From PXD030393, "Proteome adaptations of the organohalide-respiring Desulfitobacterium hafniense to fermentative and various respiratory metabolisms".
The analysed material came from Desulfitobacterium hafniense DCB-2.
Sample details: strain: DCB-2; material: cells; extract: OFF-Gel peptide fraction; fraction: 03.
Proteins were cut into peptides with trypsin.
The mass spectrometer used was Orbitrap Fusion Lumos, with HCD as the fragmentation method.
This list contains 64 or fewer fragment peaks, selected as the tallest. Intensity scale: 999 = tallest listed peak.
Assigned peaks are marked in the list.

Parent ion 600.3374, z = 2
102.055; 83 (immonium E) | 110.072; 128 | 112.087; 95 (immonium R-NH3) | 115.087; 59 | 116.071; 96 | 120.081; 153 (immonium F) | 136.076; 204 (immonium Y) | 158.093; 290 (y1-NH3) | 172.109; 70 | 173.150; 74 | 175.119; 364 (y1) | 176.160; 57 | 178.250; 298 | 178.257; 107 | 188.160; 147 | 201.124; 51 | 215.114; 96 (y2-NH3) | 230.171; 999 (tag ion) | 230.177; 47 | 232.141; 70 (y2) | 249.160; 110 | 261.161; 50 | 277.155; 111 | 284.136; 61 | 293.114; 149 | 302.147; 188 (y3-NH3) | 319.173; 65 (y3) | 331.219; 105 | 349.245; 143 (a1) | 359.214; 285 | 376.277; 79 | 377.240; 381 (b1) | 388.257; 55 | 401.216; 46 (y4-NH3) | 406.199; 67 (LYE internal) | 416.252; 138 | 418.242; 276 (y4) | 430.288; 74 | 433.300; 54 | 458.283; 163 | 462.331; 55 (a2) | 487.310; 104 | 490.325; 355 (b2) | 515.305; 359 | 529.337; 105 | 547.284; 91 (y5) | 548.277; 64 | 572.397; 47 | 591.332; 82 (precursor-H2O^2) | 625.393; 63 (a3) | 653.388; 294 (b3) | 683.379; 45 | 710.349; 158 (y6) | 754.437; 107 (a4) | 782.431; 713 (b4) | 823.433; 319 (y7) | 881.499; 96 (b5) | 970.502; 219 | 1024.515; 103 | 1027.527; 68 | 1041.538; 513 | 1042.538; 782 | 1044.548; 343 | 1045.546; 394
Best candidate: (+229.16)-FLYEVSGR
How sure: 99%
Precursor mass error: +4.4 ppm
Share of listed intensity explained: 51%
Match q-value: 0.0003
Source protein: Threonine synthase (Dhaf_3053, B8G015)
Protein positions: 328-335
Taxon: Desulfitobacterium hafniense
Measured neutral mass: 1198.660 Da